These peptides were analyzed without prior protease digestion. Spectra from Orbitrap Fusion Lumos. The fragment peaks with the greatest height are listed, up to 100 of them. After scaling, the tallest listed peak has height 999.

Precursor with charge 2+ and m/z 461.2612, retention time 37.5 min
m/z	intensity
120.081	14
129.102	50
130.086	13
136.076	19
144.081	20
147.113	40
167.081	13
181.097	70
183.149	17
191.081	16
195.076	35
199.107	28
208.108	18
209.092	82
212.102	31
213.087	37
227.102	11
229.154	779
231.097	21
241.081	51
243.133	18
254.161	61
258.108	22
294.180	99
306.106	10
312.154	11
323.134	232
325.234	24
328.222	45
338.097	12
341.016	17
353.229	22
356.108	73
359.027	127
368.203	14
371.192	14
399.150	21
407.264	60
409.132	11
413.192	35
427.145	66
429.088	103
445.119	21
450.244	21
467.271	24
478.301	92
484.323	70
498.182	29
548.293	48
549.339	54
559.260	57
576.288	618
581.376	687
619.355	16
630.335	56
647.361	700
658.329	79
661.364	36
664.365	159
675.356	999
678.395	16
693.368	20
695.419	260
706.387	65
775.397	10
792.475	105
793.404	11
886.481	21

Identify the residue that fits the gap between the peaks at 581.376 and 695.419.
The gap comes to 114.043. The residue that fits is asparagine (N), residue mass 114.043.

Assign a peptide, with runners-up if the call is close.
EPNPRVPL
Confidence: 99%

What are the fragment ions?
a2+ 199.11 | b2-H2O+ 209.09 | int. PN 212.10 | b2+ 227.10 | y2+ 229.15 | int. PR 254.16 | b3-H2O+ 323.13 | y3+ 328.22 | int. PRV 353.23 | int. NPR 368.20 | int. NPRV 467.27 | y4+ 484.32 | b5-H2O+ 576.29 | y5+ 581.38 | b6-H2O+ 675.36 | y6-NH3+ 678.40 | b6+ 693.37 | y6+ 695.42 | y7+ 792.48

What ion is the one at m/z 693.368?
That's b6+ at m/z 693.368, in other words the first 6 residues (EPNPRV), charge 1+.

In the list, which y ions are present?
y2, y3, y4, y5, y6 and y7.

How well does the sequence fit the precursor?
With a calculated m/z of 461.2613, the error comes to -0.1 ppm.